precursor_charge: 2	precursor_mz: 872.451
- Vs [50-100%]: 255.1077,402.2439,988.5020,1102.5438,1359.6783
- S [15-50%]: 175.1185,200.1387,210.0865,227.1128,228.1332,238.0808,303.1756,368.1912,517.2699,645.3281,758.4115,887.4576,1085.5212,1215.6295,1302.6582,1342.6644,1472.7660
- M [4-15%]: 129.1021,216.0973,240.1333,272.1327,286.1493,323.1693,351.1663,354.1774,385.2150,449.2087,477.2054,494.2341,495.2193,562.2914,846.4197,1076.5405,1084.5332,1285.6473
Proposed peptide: R(cit)NLGSINTELQDVQR (confidence 98%)
Molecular formula: C71H122N24O27
Theoretical neutral mass: 1742.8911 Da
Explained intensity: 85%
Bond coverage: 13 of 14
Organism: Homo sapiens
Precursor neutral mass: 1742.887 Da
Order not fixed by the main ion series: R1-N2
Identified fragments: 175.1185 (y1), 200.1387 (NL-CO internal), 216.0973 (NT internal), 228.1332 (NL internal), 255.1077 (b2-NH3), 272.1327 (b2), 286.1493 (y2-NH3), 303.1756 (y2), 368.1912 (b3-NH3), 385.2150 (b3), 402.2439 (y3), 517.2699 (y4), 645.3281 (y5), 758.4115 (y6), 887.4576 (y7), 988.5020 (y8), 1084.5332 (y9-H2O), 1085.5212 (y9-NH3), 1102.5438 (y9), 1215.6295 (y10), 1302.6582 (y11), 1342.6644 (b12), 1359.6783 (y12), 1472.7660 (y13)

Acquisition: Organism(s): Homo sapiens. Experimental condition: material: colon mucosa biopsy; clinical group: rheumatoid arthritis, gastrointestinal healthy; method: label-free LC-MS/MS, Q Exactive Plus, positive DDA. Protease for the digest: trypsin. Tandem mass spectra were obtained by HCD.